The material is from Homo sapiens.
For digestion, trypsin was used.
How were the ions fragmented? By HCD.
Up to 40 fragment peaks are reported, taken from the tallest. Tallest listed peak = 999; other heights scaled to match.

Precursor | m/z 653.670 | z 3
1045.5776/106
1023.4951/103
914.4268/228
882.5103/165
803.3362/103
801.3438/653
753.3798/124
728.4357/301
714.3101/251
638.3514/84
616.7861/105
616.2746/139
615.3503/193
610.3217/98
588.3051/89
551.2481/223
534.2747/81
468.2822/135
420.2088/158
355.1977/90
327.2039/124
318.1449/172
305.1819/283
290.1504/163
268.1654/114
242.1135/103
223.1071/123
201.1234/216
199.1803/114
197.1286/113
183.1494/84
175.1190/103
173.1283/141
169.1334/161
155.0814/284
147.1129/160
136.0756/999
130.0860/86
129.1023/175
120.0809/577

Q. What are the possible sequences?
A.
1. SPGIIFIPGYLSYMN[Deamidated]GTK	99%

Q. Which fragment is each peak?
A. imm(F) (120.0809), y(1)-H2O (129.1023), y(1)-NH3 (130.0860), imm(Y) (136.0756), y(1) (147.1129), int(PG) (155.0814), int(LS-CO) (173.1283), int(LS) (201.1234), b(3) (242.1135), int(PGI) (268.1654), y(3) (305.1819), int(PGY) (318.1449), a(4) (327.2039), b(4) (355.1977), y(4) (420.2088), b(5) (468.2822), y(5) (551.2481), b(6) (615.3503), y(6) (714.3101), b(7) (728.4357), y(7) (801.3438), b(9) (882.5103), y(8) (914.4268), b(10) (1045.5776)

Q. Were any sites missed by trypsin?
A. There are none.

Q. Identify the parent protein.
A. Palmitoyl-protein thioesterase ABHD10, mitochondrial (ABHD10, Q9NUJ1), residues 75 to 92.

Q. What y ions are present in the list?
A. y1, y3, y4, y5, y6, y7 and y8.

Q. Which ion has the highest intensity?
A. The ion at m/z 136.0756 is imm(Y), corresponding to the immonium ion of tyrosine.